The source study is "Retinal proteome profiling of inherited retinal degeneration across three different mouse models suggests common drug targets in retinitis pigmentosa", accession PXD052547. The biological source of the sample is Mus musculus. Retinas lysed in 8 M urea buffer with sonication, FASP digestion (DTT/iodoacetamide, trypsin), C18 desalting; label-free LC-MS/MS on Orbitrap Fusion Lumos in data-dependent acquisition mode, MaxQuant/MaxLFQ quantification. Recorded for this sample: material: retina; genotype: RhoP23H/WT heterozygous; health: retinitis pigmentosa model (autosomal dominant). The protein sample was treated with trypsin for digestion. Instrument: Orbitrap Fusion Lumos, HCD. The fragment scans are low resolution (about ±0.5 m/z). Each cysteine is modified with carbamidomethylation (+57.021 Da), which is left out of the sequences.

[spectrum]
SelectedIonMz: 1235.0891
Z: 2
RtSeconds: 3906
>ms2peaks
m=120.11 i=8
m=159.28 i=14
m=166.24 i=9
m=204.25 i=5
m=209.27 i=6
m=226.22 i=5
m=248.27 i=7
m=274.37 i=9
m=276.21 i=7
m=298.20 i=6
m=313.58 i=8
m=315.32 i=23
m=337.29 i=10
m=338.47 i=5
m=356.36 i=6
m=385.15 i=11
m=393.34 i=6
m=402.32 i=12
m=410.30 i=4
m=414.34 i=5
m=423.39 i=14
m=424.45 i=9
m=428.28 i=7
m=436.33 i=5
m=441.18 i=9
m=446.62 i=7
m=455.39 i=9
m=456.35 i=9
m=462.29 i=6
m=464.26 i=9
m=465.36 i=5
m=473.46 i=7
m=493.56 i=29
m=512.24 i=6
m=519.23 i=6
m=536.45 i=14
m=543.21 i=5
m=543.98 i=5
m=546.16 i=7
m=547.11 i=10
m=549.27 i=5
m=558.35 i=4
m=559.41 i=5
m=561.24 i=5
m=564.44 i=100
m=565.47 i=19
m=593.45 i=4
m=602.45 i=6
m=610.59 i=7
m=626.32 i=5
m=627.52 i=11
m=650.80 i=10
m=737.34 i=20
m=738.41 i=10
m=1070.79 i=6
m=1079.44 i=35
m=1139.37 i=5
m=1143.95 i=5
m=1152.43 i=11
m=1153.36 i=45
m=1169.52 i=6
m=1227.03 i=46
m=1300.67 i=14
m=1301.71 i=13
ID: KVQHAPPEMGPQPSAEASWQFF
Reliability: probable, 90%
Chemical formula: C113H161N29O32S
Matched intensity: 47%
Bonds covered: 8 of 21
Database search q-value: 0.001
From protein: S-arrestin (Sag, P20443)
Location: 177-198
Species: Mus musculus
Order taken from the database: K1-Q3, P6-Q12, P13-S18
Interpreted peaks: 564.44 (b5); 1227.03 (precursor-NH3++); 1079.44 (b20++); 493.56 (b4); 565.47 (b5 iso1); 536.45 (a5); 1300.67 (b12); 423.39 (y3-H2O); 159.28 (imm. W); 1301.71 (b12 iso1); 627.52 (y4); 166.24 (y1); 441.18 (y3); 120.11 (imm. F); 356.36 (b3); 1169.52 (y10)